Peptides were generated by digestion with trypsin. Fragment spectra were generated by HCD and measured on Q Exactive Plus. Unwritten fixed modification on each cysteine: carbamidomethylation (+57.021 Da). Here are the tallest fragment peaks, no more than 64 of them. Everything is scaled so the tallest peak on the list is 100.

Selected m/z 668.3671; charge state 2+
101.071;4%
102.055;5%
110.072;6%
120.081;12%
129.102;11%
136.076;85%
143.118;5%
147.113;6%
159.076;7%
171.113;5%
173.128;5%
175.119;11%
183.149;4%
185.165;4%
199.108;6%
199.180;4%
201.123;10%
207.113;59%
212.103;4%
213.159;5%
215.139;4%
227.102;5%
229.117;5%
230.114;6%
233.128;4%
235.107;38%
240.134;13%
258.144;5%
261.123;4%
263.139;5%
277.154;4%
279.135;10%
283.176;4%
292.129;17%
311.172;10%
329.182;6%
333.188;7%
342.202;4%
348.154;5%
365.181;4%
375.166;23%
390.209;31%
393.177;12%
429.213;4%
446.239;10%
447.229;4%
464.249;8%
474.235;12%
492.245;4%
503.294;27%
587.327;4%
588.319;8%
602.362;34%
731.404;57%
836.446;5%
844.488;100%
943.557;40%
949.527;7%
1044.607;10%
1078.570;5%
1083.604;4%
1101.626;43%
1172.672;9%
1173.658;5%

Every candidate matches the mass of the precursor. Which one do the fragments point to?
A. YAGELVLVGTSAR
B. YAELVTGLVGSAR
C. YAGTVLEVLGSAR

C fits best.

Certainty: confident
Ions assigned:
844.488	y8
136.076	imm. Y
207.113	a2
731.404	y7
1101.626	y11
943.557	y9
235.107	b2
602.362	y6
390.209	y4
503.294	y5
375.166	b4-H2O
292.129	b3
240.134	internal-GTV-H2O
393.177	b4
474.235	b5-H2O
175.119	y1
1044.607	y10
201.123	internal-TV
1172.672	y12
464.249	a5
159.076	internal-GT
333.188	y3
230.114	internal-AGT
329.182	internal-AGTV
173.128	internal-TV-CO
213.159	internal-VL
143.118	internal-LG-CO
171.113	internal-LG
229.117	internal-EV
102.055	imm. E
258.144	internal-GTV
212.103	internal-AGT-H2O
185.165	internal-VL-CO
365.181	a4
492.245	b5
342.202	internal-VLE